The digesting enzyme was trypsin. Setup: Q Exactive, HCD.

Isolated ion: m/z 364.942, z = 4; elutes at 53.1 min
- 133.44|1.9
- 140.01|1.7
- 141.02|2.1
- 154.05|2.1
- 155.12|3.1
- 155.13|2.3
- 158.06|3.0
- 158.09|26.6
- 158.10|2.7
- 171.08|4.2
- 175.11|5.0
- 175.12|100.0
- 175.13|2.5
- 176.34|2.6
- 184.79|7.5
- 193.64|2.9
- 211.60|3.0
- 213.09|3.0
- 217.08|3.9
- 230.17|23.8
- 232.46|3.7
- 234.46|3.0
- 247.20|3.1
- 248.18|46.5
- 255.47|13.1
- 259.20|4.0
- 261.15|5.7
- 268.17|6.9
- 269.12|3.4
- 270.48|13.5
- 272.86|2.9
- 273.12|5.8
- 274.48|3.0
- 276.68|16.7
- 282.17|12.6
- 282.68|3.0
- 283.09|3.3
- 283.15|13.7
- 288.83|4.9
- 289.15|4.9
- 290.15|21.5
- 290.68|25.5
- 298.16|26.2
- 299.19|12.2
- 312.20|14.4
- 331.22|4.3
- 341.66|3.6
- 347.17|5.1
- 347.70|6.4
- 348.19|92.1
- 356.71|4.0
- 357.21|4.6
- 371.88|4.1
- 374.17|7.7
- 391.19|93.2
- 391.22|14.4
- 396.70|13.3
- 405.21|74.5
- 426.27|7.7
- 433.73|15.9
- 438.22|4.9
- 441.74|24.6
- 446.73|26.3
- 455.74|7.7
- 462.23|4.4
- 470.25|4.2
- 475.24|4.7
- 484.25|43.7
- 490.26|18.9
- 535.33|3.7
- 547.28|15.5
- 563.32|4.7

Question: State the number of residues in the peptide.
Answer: It has 11 residues.

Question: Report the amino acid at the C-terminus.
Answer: R (arginine).

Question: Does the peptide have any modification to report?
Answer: Yes. Modification list: a TMT 6/10/11-plex tag on the N-terminus.

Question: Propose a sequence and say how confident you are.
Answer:
1. (+229.16)-RGHDNTGVTDR (confidence 0.99)

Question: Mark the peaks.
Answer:
175.12: y1
391.19: y3
348.19: b4++
405.21: b5++
484.25: b7++
158.09: y1-NH3
446.73: b6-H2O++
290.68: b3++
230.17: intact tag
290.15: y2
490.26: y4
547.28: y5
270.48: b5+++
396.70: b5-NH3++
282.17: b3-NH3++
374.17: y3-NH3
455.74: b6++
426.27: b2-NH3
273.12: y2-NH3
475.24: b7-H2O++
563.32: b3-NH3
217.08: TD internal
232.46: b4+++
193.64: b1++

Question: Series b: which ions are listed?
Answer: b1, b3, b4, b5, b6 and b7.

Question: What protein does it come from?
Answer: Peroxisomal ATPase PEX1 (PEX1, O43933), residues 949 to 959.